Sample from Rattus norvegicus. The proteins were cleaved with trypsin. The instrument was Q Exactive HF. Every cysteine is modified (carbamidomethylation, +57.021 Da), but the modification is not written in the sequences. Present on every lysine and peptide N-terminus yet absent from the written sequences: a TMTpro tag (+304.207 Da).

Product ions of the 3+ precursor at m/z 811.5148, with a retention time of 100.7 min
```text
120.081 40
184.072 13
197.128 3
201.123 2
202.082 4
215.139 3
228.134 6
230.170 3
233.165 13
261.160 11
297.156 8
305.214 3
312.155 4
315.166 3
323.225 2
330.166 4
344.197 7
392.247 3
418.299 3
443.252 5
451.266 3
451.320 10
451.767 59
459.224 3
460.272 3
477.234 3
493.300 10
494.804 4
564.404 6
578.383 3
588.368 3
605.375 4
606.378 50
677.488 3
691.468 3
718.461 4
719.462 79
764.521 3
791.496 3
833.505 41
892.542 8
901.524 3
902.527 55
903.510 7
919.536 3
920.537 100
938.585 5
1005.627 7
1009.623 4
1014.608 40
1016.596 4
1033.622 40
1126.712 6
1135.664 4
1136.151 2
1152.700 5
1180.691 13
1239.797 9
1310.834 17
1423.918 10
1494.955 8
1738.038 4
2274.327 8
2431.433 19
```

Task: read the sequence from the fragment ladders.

The precursor, m/z 811.5148 with charge state 3+, has neutral mass 2431.523 Da.

y-ion ladder, read starting at the C-terminus, from H2O plus a proton (19.018):
y1 451.320: +432.302 = K(+304.21)
y2 564.404: +113.084 = L/I
y3 677.488: +113.084 = L/I
y4 764.521: +87.033 = S
y6 938.585: +174.064 = tentatively S + S
y7 1009.623: +71.038 = A
From: last y ion; to: whole peptide (MH+); difference: 1422.91 = an unassigned stretch

b series | from N-terminus | start H+ (1.007):
b1 418.299: +417.292 = L/I with the terminal +304.21
b(n) 1126.712: +708.413 = an unassigned stretch
b(n) 1239.797: +113.085 = L/I
b(n) 1310.834: +71.037 = A
b(n) 1423.918: +113.084 = L/I
b(n) 1494.955: +71.037 = A

These singly charged ions give only part of the sequence: L[708.413]LALA[174.064]SLLK. Read L as L or I.

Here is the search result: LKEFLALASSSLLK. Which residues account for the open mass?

708.413 = K[TMTpro]EF (calculated 708.413)
174.064 = SS (calculated 174.064)
Whole peptide: calculated 2431.524 Da, measured 2431.523.

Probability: 0.99
Explained peaks: 120.08 (Imm-F), 305.21 (intact tag), 418.30 (b1), 451.32 (y1), 564.40 (y2), 588.37 (y9-H2O++), 677.49 (y3), 764.52 (y4), 791.50 (b9++), 938.59 (y6), 1009.62 (y7), 1126.71 (b4), 1239.80 (b5), 1310.83 (b6), 1423.92 (b7), 1494.96 (b8), 1738.04 (b11-H2O)